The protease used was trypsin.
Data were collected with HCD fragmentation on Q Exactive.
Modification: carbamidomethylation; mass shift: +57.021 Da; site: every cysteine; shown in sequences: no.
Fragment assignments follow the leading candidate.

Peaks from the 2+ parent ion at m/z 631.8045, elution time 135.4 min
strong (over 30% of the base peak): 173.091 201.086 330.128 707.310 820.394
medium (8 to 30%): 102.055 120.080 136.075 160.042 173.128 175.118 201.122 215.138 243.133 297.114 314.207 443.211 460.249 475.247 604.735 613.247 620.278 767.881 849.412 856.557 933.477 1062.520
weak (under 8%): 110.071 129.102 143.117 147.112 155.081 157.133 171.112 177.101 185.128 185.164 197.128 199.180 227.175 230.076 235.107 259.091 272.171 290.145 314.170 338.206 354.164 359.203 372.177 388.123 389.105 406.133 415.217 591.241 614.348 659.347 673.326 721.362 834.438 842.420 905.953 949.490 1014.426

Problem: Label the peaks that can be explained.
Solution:
  175.12 y(1) +R
  290.15 y(2) +D
  460.25 y(4) +GL
  620.28 y(5) +C
  707.31 y(6) +S
  820.39 y(7) +L
  933.48 y(8) +L
  1062.52 y(9) +E
  201.09 b(2) +AE
  330.13 b(3) +E
  443.21 b(4) +L
  173.09 a(2)
  415.22 a(4)
  143.12 GL-CO internal
  171.11 GL internal
  173.13 LS-CO internal
  199.18 LL-CO internal
  201.12 LS internal
  215.14 EL-CO internal
  227.18 LL internal
  243.13 EL internal
  259.09 EE internal
  314.21 LLS internal
  354.16 EEL-H2O internal
  372.18 EEL internal
  102.06 E immonium

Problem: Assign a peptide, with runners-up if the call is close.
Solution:
- AEELLSCGLDR 99%

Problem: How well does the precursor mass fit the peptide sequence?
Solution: The calculated m/z is 631.8059, so the error is -2.2 ppm.

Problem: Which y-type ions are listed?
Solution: y1, y2, y4, y5, y6, y7, y8 and y9.